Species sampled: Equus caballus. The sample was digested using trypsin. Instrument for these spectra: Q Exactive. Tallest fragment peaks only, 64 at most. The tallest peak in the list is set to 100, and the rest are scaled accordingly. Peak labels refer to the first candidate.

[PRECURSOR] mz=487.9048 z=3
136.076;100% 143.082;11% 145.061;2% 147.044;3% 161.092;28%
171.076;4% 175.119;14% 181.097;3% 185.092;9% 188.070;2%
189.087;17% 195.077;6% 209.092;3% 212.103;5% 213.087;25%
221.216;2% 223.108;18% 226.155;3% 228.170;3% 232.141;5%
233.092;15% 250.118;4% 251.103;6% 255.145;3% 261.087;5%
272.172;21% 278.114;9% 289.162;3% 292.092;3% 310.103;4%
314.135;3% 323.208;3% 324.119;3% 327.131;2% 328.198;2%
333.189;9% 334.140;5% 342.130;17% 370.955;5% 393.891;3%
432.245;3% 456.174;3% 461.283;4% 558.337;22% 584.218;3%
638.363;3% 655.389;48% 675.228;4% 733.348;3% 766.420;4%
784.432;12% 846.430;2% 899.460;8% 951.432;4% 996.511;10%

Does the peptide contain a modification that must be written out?
The answer is no.

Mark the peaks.
136.076  imm(Y)
161.092  a2
171.076  b2-18
175.119  y1
185.092  PD-28 internal
189.087  b2
212.103  NP internal
213.087  PD internal
223.108  SY-28 internal
226.155  PK internal
232.141  y2
233.092  SY-18 internal
250.118  YN-28 internal
251.103  SY internal
278.114  YN internal
323.208  PPK internal
324.119  PDE-18 internal
327.131  NPD internal
328.198  y6^2
333.189  y3
334.140  b3-18
342.130  PDE internal
456.174  NPDE internal
461.283  y4
558.337  y5
638.363  y6-17
655.389  y6
766.420  y7-18
784.432  y7
899.460  y8
996.511  y9

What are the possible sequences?
TSYNPDEPPKTGR
How sure: 99%

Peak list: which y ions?
y1, y2, y3, y4, y5, y6, y7, y8 and y9.

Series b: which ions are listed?
b2.

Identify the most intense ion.
Assignment for m/z 136.076: imm(Y), i.e. the immonium ion of tyrosine.

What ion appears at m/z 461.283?
m/z 461.283, ion y4, the last 4 residues (KTGR), charge 1+.